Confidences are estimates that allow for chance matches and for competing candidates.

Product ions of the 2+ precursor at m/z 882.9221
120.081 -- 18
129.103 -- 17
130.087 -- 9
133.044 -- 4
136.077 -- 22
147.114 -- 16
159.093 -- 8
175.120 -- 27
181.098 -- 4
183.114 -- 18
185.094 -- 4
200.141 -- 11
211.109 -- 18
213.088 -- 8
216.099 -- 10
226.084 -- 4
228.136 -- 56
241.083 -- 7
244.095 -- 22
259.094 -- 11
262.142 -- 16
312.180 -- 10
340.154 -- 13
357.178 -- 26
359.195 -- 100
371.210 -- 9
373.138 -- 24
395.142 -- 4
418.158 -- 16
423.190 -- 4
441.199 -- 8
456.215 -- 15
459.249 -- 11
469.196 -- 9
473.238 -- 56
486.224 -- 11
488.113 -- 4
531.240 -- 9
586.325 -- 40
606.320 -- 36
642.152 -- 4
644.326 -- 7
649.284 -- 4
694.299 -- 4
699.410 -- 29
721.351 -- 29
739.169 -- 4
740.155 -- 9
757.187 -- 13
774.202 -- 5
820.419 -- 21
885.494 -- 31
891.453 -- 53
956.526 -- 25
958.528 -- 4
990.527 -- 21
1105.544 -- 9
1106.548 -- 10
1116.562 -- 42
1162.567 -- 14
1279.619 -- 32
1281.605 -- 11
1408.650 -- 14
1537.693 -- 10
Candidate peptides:
1. LNEEYC(cam)AWILNPDK (secure, 99%)
Mods: carbamidomethylation on C6
Monoisotopic mass: 1763.8189 Da
Matched intensity: 68%
Bond coverage: 12 of 13
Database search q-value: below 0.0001
Protein match: OVARIAN TUMOR DOMAIN-containing deubiquitinating enzyme 2 (OTU2, Q9LPT6)
Neutral mass: 1763.830 Da
Stretches of unproven order: L1-N2
Identified fragments:
359.195: y3
228.136: b2
473.238: y4
1116.562: y9
586.325: y5
1279.619: y10
885.494: y7
699.410: y6
357.178: b3
956.526: y8
373.138: NEE internal
244.095: NE internal
136.077: imm Y
211.109: b2-NH3
129.103: y1-H2O
262.142: y2
418.158: C(cam)AW internal
147.114: y1
456.215: y4-NH3
1408.650: y11
340.154: b3-NH3
486.224: b4
200.141: a2
259.094: EE internal
1537.693: y12
216.099: NE-CO internal
469.196: b4-NH3
371.210: AWI internal
531.240: C(cam)AWI internal
130.087: y1-NH3
213.088: PD internal
159.093: imm W
241.083: EE-H2O internal
226.084: NE-H2O internal
133.044: imm C(cam)
395.142: YC(cam)A internal
649.284: b5
185.094: PD-CO internal

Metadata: The sample is from Arabidopsis thaliana. Sample details: strain: Col-0; genotype: wild type; material: seedlings (cotyledons); treatment: lincomycin; time: 6 days after sowing; extract: soluble protein fraction. The proteins had been digested by trypsin. Note that the instrument was Q Exactive.